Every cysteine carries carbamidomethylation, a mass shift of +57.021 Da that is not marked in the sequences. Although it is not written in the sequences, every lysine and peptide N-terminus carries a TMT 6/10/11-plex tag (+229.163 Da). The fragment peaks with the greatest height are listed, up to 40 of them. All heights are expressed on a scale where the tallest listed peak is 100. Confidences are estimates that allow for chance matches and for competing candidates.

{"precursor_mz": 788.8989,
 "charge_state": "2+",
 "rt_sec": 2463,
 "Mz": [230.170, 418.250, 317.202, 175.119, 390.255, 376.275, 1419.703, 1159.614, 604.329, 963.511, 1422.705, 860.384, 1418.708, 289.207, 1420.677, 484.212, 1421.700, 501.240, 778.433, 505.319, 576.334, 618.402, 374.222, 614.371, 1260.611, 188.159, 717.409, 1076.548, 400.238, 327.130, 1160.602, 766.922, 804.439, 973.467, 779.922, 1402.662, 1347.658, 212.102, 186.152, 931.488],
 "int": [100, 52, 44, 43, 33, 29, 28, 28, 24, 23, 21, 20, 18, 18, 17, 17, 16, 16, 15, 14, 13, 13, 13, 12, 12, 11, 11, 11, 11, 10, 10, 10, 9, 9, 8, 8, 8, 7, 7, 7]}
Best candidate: STWISSANPNDR (confident)
PTMs: only the fixed ones
Elemental formula: C64[13C]4H106N19[15N]O23
Mass error: -0.7 ppm
Intensity explained: 60%
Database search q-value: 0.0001
Organism: Mus musculus
Assignments: 175.119 y(1) | 212.102 internal-NP | 230.170 cleaved tag | 289.207 a(1) | 317.202 b(1) | 327.130 internal-PND | 390.255 a(2) | 400.238 b(2)-H2O | 418.250 b(2) | 484.212 y(4)-NH3 | 501.240 y(4) | 576.334 a(3) | 604.329 b(3) | 717.409 b(4) | 804.439 b(5) | 860.384 y(8) | 973.467 y(9) | 1076.548 b(8) | 1260.611 y(11) | 1402.662 b(11)

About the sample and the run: Organisms in this study: Homo sapiens and Mus musculus. The proteins underwent trypsin digestion. Fragmentation method: HCD.